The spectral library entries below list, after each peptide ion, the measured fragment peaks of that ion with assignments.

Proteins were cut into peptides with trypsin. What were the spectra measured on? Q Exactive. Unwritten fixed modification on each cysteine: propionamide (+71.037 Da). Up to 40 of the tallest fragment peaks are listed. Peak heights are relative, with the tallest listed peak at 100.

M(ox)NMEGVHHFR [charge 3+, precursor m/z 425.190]
-----
101.07,19
104.05,14 "imm M"
110.07,100 "imm H"
129.10,93
131.12,18
136.08,25
153.07,11
156.08,21
169.10,11
170.09,9
175.12,34 "y1"
198.09,8 "b2-CH4SO"
213.10,22
217.06,14
218.85,11
222.12,12
230.13,25 "y3++"
240.13,35
242.15,13
268.17,14
297.17,19
298.66,51 "y4++"
322.19,35 "y2"
326.18,17
360.68,12
376.70,26 "y6++"
398.18,12
432.22,26 "y7-H2O++"
441.22,17 "y7++"
459.25,69 "y3"
506.74,8 "y8++"
539.26,19
593.34,37
596.31,33 "y4"
610.30,60
721.33,14
752.39,21 "y6"
753.41,8
881.43,12 "y7"
891.43,10
-----
Estimated confidence: 0.90
Not ruled out: MNM(ox)EGVHHFR [0.10]

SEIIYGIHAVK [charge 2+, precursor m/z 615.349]
-----
110.07,52 "imm H"
120.08,27
129.07,12
129.10,35 "y1-H2O"
130.09,12 "y1-NH3"
136.08,28 "imm Y"
147.11,19 "y1"
157.10,11
171.11,33
175.12,49
185.17,27
189.09,37 "a2"
197.13,17
199.18,21
213.16,40
214.16,11
215.14,14
217.08,100 "b2"
225.16,13
227.18,12
230.11,12
242.15,21
270.18,53
288.20,21
308.17,12 "internal GIH"
326.24,21
330.17,39 "b3"
379.21,12 "internal GIHA"
454.28,19 "y4"
474.27,15
542.28,18
561.28,25
624.39,22 "y6"
641.34,11
746.38,60
787.45,47 "y7"
847.43,89
900.53,27 "y8"
960.51,44
1116.60,19
-----
Estimated confidence: 0.99

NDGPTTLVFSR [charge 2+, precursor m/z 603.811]
-----
110.07,19
120.08,12 "imm F"
127.09,16 "internal GP-CO"
129.10,18
136.08,26
147.11,12
155.08,15 "internal GP"
171.11,18 "internal PT-CO"
175.12,38 "y1"
184.07,26
185.06,13
199.11,11 "internal PT"
202.08,27 "a2"
213.05,28 "b2-NH3"
228.06,13
230.08,83 "b2"
238.12,11 "internal GPT-H2O"
244.17,32
256.13,11 "internal GPT"
262.15,24 "y2"
270.07,14 "b3-NH3"
287.10,14 "b3"
336.12,14
409.22,71 "y3"
460.77,14 "y8++"
506.74,12
508.29,96 "y4"
563.28,43
621.37,100 "y5"
657.37,12
659.35,14
722.42,97 "y6"
758.42,21
823.47,58 "y7"
882.39,12
920.52,87 "y8"
928.52,11
977.54,99 "y9"
1092.57,11 "y10"
1102.55,32
-----
Estimated confidence: 0.99

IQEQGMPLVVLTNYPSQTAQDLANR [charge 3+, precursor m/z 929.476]
-----
101.07,7 "imm Q"
110.07,12
120.08,17
129.10,7
136.08,23 "imm Y"
175.12,11 "y1"
211.14,11 "internal PL"
213.16,8 "internal LV"
216.10,10 "internal TN"
242.15,24 "b2"
244.13,9
258.11,8 "internal QE"
296.20,7
310.21,12 "internal PLV"
360.20,12 "y3"
371.19,8 "b3"
409.28,10 "internal PLVV"
473.28,22 "y4"
498.77,11
499.26,9
588.31,10 "y5"
600.80,16 "y11++"
662.29,8
682.33,9 "y12++"
687.31,13 "b6"
716.37,10 "y6"
779.36,8
787.41,15 "y7"
878.43,12
888.46,18 "y8"
897.45,11 "b8"
900.52,7
996.52,18 "b9"
1095.59,10 "b10"
1103.55,15 "y10"
1183.58,8 "y11-NH3"
1200.60,100 "y11"
1363.66,14 "y12"
1477.70,9 "y13"
1578.75,7 "y14"
-----
Estimated confidence: 0.99